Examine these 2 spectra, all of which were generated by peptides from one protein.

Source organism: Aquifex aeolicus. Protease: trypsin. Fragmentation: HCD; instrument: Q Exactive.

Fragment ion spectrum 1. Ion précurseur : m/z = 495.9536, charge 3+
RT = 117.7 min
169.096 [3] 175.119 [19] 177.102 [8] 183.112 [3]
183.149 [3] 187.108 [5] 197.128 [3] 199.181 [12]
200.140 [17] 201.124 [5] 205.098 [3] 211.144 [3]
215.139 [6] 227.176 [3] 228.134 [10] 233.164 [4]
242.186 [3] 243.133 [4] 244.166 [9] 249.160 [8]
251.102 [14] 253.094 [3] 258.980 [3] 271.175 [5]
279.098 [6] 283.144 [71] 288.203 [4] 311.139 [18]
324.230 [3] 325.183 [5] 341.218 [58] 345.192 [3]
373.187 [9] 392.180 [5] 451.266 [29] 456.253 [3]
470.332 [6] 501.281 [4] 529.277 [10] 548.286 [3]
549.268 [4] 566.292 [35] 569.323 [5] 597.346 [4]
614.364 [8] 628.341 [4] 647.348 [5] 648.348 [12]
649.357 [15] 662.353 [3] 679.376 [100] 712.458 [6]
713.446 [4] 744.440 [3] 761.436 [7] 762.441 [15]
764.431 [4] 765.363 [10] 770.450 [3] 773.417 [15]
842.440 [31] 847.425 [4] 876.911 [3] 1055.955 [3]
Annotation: 197.128 b4-NH3(2+), 242.186 b2, 244.166 y2, 341.218 y3, 501.281 y9-H2O(2+), 569.323 y5, 597.346 b6-NH3, 614.364 b6, 770.450 b8, 773.417 y7
Matches: {"LKPAGFVGFLDPPK": 0.99}
Looks chimeric with: FYLDYLR (2+, m/z 495.26): 175.119 y1, 288.203 y2, 311.139 b2, 451.266 y3, 566.292 y4, 679.376 y5, 842.440 y6

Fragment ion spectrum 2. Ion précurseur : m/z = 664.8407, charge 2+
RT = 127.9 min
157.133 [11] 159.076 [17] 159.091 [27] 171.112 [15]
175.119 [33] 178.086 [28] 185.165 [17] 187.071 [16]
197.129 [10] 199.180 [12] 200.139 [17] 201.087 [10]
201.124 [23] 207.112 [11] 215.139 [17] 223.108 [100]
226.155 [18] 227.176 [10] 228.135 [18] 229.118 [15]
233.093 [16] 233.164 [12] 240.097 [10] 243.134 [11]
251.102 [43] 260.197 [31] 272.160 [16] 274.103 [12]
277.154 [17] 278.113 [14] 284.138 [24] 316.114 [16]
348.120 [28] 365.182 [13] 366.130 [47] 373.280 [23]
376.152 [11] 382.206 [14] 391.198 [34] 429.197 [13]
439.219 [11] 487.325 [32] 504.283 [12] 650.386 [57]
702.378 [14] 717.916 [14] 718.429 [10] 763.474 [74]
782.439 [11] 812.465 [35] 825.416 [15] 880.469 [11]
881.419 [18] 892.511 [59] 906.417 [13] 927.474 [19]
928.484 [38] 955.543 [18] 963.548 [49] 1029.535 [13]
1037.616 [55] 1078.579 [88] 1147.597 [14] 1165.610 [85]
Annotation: 159.076 int DA-CO, 187.071 int DA, 199.180 int LL-CO, 200.139 int NL-CO, 201.087 int AE, 215.139 int EL-CO, 223.108 a2, 227.176 int LL, 228.135 int NL, 233.093 b2-H2O, 243.134 int EL, 251.102 b2, 260.197 y2, 274.103 int SDA, 277.154 int LY, 278.113 int YN, 316.114 int DAE, 348.120 b3-H2O, 366.130 b3, 373.280 y3, 391.198 int LYN, 429.197 int DAEL, 487.325 y4, 504.283 int LYNL, 650.386 y5, 763.474 y6, 892.511 y7, 963.548 y8, 1078.579 y9, 1147.597 y10-H2O, 1165.610 y10
Matches: {"YSDAELYNLLK": 0.99}

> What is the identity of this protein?
Cation transporting ATPase (E1-E2 family) (ctrA1, O66938).

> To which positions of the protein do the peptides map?
LKPAGFVGFLDPPK (468-481), YSDAELYNLLK (534-544).

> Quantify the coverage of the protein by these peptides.
Covered residues: 25/835 (3%).